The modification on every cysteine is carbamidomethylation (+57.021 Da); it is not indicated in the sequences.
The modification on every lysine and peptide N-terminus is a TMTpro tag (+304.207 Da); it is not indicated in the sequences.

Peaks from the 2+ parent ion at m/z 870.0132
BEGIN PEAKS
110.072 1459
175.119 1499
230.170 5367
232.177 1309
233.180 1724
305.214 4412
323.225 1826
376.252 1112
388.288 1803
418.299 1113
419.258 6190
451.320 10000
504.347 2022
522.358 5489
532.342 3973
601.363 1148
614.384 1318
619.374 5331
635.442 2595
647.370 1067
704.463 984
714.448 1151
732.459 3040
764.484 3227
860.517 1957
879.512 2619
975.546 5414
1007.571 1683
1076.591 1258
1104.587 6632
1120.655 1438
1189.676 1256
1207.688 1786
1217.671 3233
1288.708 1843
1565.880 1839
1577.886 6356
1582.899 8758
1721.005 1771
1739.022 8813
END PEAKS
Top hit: NLSLQN(+0.98)EIAK
Chance of being right: 99%
PTMs: deamidation on N6
Theoretical neutral mass: 1738.0122 Da
Error: -0.2 ppm
Bonds covered: 9 of 9
Protein: Plakophilin-2 (PKP2, Q99959)
Position in protein: 759-768
Observed mass: 1738.012 Da
What each peak is: 451.320 is y1; 522.358 is y2; 635.442 is y3; 764.484 is y4; 879.512 is y5; 1007.571 is y6; 1120.655 is y7; 1207.688 is y8; 419.258 is b1; 532.342 is b2; 619.374 is b3; 732.459 is b4; 860.517 is b5; 975.546 is b6; 1104.587 is b7; 1217.671 is b8; 1288.708 is b9; 1189.676 is y8-H2O; 601.363 is b3-H2O; 714.448 is b4-H2O; 504.347 is a2; 704.463 is a4; 1076.591 is a7; 1739.022 is parent; 305.214 is whole tag

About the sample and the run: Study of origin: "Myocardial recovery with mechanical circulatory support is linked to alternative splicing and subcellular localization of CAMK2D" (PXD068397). The sample under study is from Homo sapiens. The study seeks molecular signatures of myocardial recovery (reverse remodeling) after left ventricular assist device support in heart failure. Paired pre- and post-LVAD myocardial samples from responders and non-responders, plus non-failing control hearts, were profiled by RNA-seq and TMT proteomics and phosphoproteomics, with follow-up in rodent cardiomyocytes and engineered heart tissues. Digest: trypsin. The data come from Q Exactive HF-X. Charge deconvolution was applied to those fragments whose charge was readable.